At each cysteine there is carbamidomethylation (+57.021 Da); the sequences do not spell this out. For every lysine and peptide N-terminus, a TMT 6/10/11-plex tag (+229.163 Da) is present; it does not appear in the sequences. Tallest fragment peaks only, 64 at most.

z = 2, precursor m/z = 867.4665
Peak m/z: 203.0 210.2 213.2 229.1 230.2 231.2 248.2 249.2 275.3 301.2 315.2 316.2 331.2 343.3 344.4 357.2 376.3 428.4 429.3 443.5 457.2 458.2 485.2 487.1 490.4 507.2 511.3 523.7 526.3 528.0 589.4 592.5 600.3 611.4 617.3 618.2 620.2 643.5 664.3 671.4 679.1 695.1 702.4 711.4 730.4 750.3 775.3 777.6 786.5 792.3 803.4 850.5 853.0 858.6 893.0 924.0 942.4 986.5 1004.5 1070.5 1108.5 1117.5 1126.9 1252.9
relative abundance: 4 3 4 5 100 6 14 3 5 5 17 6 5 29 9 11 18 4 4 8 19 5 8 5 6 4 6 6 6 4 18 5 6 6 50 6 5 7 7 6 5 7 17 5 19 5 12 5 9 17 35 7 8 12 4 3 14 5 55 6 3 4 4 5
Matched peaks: y1 = 376.3, y2 = 490.4, y4 = 664.3, y5 = 792.3, y7 = 1004.5, y8 = 1117.5, b1 = 343.3, b2 = 457.2, b3 = 617.3, b4 = 730.4, b6 = 942.4, b7 = 1070.5, y5-NH3 = 775.3, y7-H2O = 986.5, b3-NH3 = 600.3, a1 = 315.2, a3 = 589.4, a4 = 702.4, precursor-H2O 2+ = 858.6, b2 M+1 = 458.2, b3 M+1 = 618.2
Putative peptide: INCIPDQSSNK (very high, 99%)
PTMs: only the fixed ones | Elemental formula: C67[13C]8H126N18[15N]2O24S | Calculated monoisotopic mass: 1732.9184 Da | Error: +0.0 ppm | Share of listed intensity explained: 48% | Bonds covered: 8 of 10 | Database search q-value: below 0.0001 | Protein match: Sucrase-isomaltase, intestinal (Mgam, A0A571BF69) | Protein positions: 74-84 | Taxon: Mus musculus | Neutral mass: 1732.918 Da | Residues whose order the peaks leave open: P5-D6

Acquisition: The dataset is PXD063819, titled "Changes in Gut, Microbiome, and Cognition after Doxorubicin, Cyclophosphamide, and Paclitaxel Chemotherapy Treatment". Taxonomy: Mus musculus. Proteolysis: trypsin. The mass spectrometer used for acquisition was Orbitrap Eclipse. The fragment scans are low resolution (about ±0.5 m/z).